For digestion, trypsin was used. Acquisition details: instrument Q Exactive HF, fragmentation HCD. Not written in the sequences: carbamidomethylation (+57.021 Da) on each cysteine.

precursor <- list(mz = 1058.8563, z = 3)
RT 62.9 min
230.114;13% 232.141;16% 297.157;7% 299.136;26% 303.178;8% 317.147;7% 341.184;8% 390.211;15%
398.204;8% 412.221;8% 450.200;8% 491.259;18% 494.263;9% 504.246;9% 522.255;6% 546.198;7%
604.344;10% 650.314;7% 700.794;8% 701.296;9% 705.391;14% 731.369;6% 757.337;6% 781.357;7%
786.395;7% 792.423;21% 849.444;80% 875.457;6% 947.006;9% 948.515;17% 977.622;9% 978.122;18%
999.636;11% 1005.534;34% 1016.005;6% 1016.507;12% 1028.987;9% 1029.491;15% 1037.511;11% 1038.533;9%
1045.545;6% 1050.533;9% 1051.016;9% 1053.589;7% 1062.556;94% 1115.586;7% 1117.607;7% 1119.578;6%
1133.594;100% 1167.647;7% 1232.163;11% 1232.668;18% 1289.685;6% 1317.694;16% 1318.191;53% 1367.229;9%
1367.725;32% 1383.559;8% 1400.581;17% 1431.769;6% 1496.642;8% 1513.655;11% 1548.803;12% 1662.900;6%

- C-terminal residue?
  That is arginine (R).

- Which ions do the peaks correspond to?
  y2 232.141
y3 303.178
y4 390.211
y5 491.259
y6 604.344
y7 705.391
y8 792.423
y9 849.444
y10 948.515
y11 1005.534
y12 1062.556
y13 1133.594
y14 1232.668
y17 1548.803
b5 522.255
b6 650.314
b7 781.357
b12 1400.581
b13 1513.655
y11-H2O 2+ 494.263
y13-H2O 1115.586
b4-H2O 341.184
b5-H2O 504.246
b12-NH3 1383.559
b13-NH3 1496.642
int TQ 230.114
int TQS-H2O 299.136
int TQS 317.147
int TGYQ 450.200

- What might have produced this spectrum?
  SITGYQMDFDNQIITQSVAGGVGSTLTSAGR (99%)

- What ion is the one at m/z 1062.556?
  What appears at m/z 1062.556 is y12, namely the last 12 residues (GGVGSTLTSAGR), charge 1+.

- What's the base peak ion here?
  The peak at m/z 1133.594 is y13: the last 13 residues (AGGVGSTLTSAGR), charge 1+.